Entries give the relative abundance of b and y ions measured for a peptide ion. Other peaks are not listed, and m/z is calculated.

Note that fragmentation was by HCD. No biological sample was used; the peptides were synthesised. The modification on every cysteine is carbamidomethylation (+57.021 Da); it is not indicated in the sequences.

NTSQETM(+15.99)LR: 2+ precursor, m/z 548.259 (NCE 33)
175.119	39	y1
216.098	90	b2
288.203	15	y2
303.130	8	b3
397.197	8	y6++
435.238	12	y3
536.286	46	y4
665.329	76	y5
793.387	44	y6
880.419	100	y7

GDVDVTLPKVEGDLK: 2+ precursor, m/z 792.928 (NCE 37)
147.113	22	y1
173.056	12	b2
260.197	33	y2
272.124	26	b3
375.224	3	y3
387.151	47	b4
432.245	16	y4
443.256	8	y8++
486.219	8	b5
550.322	2	y10++
561.288	23	y5
587.267	9	b6
599.856	2	y11++
657.369	1	y12++
660.356	26	y6
700.351	1	b7
788.451	8	y7
885.504	100	y8
998.588	16	y9
1024.567	1	b10
1099.636	28	y10
1153.610	2	b11
1198.704	5	y11
1313.731	6	y12
1325.658	3	b13

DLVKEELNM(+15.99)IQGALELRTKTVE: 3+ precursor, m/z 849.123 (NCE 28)
148.060	32	y1
229.118	100	b2
247.129	23	y2
328.187	45	b3
348.177	13	y3
423.756	12	y7++
456.282	6	b4
471.251	26	b8++
476.271	6	y4
488.277	7	y8++
544.768	99	b9++
577.319	7	y5
580.338	10	y10++
585.324	27	b5
601.310	14	b10++
608.848	23	y11++
665.340	18	b11++
672.878	27	y12++
693.850	33	b12++
714.367	29	b6
729.420	23	y13++
733.420	18	y6
785.911	7	b14++
802.937	12	y14++
827.451	35	b7
846.504	24	y7
850.432	9	b15++
859.959	32	y15++
916.501	20	y16++
941.494	24	b8
975.547	27	y8
981.022	36	y17++
1035.549	6	b18++
1045.544	52	y18++
1099.596	29	b19++
1109.591	56	y19++
1150.120	6	b20++
1159.125	9	y20++
1159.668	20	y10
1201.613	12	b10
1216.690	54	y11
1344.748	16	y12

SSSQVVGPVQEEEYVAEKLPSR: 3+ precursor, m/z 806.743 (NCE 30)
175.071	13	b2
175.119	3	y1
262.103	1	b3
262.151	2	y2
359.204	42	y3
390.162	24	b4
400.735	1	y7++
472.288	18	y4
489.230	32	b5
588.299	8	b6
600.383	12	y5
645.320	2	b7
725.365	3	y12++
729.425	8	y6
789.394	17	y13++
800.462	22	y7
838.928	3	y14++
887.455	45	y15++
899.531	12	y8
915.965	100	y16++
965.499	67	y17++
1015.034	17	y18++
1062.594	10	y9
1191.637	9	y10
1320.679	11	y11
1449.722	13	y12
1577.781	6	y13
1676.849	1	y14

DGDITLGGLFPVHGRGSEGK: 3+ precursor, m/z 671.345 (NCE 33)
147.113	4	y1
173.056	17	b2
204.134	7	y2
288.083	100	b3
333.177	1	y3
345.680	1	y7++
401.167	10	b4
414.210	8	y8++
463.744	3	y9++
477.230	3	y5
502.214	17	b5
512.270	54	y10++
585.804	31	y11++
615.298	3	b6
633.331	1	y6
642.346	5	y12++
670.857	18	y13++
690.351	24	b14++
690.353	24	y7
699.368	90	y14++
755.910	44	y15++
806.434	58	y16++
827.412	21	y8
862.976	6	y17++
920.489	2	y18++
926.480	7	y9
1023.533	72	y10
1170.601	10	y11
1340.707	1	y13
1397.728	4	y14

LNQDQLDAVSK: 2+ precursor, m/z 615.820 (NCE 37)
147.113	23	y1
228.134	35	b2
234.145	100	y2
333.213	28	y3
356.193	8	b3
404.250	46	y4
471.220	6	b4
502.256	2	y9++
519.277	47	y5
599.278	5	b5
632.361	33	y6
760.420	18	y7
827.389	2	b7
875.447	34	y8
997.495	4	b9
1003.505	10	y9
1117.548	5	y10

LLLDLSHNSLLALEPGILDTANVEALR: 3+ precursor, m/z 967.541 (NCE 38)
175.119	48	y1
227.175	94	b2
288.203	9	y2
340.259	38	b3
351.201	10	y6++
359.240	47	y3
455.286	11	b4
488.283	32	y4
497.272	8	b9++
553.814	40	b10++
568.370	12	b5
587.351	24	y5
610.356	11	b11++
636.351	3	y12++
645.874	4	b12++
655.403	4	b6
701.394	37	y6
772.431	41	y7
792.461	4	b7
873.479	100	y8
988.506	66	y9
993.536	19	b9
1101.590	18	y10
1106.620	62	b10
1219.704	61	b11
1290.742	8	b12
1368.748	5	y13
1403.826	25	b13
1497.791	5	y14

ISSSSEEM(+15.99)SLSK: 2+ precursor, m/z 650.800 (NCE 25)
147.113	22	y1
201.123	99	b2
234.145	37	y2
288.155	9	b3
375.187	6	b4
434.261	16	y4
463.710	11	y8++
507.226	23	y9++
550.742	65	y10++
581.296	19	y5
591.262	9	b6
594.258	43	y11++
710.339	33	y6
839.382	40	y7
926.414	60	y8
1013.446	51	y9
1100.478	100	y10
1187.510	73	y11

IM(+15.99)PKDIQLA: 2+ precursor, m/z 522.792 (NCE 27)
203.139	28	y2
261.127	34	b2
331.198	1	y3
357.696	1	b6++
392.732	1	y7++
421.726	33	b7++
466.250	2	y8++
478.268	21	b8++
601.301	2	b5
687.404	2	y6
714.385	6	b6
784.456	100	y7
842.444	50	b7
931.492	4	y8
955.528	2	b8

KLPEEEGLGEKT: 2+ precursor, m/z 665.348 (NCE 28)
120.066	2	y1
242.186	32	b2
248.160	11	y2
377.203	1	y3
434.225	5	y4
468.282	2	b4
544.759	87	y10++
547.309	1	y5
597.324	2	b5
601.301	13	y11++
604.330	7	y6
605.819	2	b11++
726.367	2	b6
733.373	5	y7
783.388	2	b7
862.415	7	y8
896.472	5	b8
953.494	3	b9
991.458	5	y9
1082.536	17	b10
1088.511	100	y10
1201.595	8	y11
1210.631	1	b11

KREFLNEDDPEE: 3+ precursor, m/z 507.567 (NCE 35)
148.060	100	y1
277.103	1	y2
285.203	2	b2
337.703	1	b5++
374.156	2	y3
394.724	2	b6++
414.246	3	b3
459.246	9	b7++
516.759	23	b8++
561.314	3	b4
574.273	76	b9++
622.799	7	b10++
674.398	8	b5
687.320	5	b11++
788.441	6	b6
917.484	3	b7
1032.511	6	b8
1147.538	16	b9

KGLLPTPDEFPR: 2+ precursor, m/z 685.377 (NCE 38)
175.119	4	y1
186.124	5	b2
272.172	7	y2
299.208	19	b3
380.685	3	y6++
412.292	21	b4
419.240	12	y3
479.735	1	y8++
536.277	1	y9++
548.283	30	y4
610.392	1	b6
663.310	2	y5
760.362	16	y6
822.472	1	b8
861.410	6	y7
951.515	1	b9
958.463	100	y8
1071.547	10	y9
1098.583	1	b10
1184.631	2	y10
1241.652	10	y11

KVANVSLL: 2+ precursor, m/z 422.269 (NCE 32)
132.102	100	y1
228.171	3	b2
245.186	26	y2
299.208	9	b3
300.179	5	b6++
413.251	38	b4
512.319	43	b5
599.351	41	b6
712.435	24	b7

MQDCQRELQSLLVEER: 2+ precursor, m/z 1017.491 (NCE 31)
175.119	36	y1
260.106	3	b2
304.162	50	y2
375.133	2	b3
433.204	12	y3
532.273	8	y4
638.774	6	b10++
645.357	9	y5
695.316	2	b11++
750.412	5	y12++
758.441	3	y6
819.324	3	b6
830.428	100	y13++
845.473	12	y7
887.941	8	y14++
948.366	7	b7
973.531	10	y8
1061.450	6	b8
1086.615	12	y9
1189.509	3	b9
1215.658	11	y10
1389.625	3	b11
1502.709	6	b12
1601.777	3	b13
1730.820	7	b14